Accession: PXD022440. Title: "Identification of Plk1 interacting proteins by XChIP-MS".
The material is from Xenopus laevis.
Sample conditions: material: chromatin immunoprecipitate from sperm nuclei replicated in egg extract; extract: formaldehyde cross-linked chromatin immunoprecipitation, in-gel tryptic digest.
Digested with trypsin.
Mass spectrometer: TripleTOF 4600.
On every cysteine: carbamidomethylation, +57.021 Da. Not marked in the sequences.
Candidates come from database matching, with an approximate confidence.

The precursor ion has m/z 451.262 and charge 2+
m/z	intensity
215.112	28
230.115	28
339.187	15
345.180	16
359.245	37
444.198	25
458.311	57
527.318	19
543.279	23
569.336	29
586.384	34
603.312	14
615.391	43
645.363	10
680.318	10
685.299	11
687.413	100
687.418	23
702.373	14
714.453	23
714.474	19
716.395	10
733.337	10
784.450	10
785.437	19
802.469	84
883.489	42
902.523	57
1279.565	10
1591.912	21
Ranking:
* VDTQVLAR, probability 90%
Chemical formula: C38H68N12O13 | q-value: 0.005 | Measured neutral mass: 900.509 Da | Stretches of unproven order: V1-D2, T3-Q4, L6-R8
Matched peaks: y(6)+ 687.413, y(4)+ 458.311, y(3)+ 359.245, y(5)-NH3+ 569.336, b(5)+ 543.279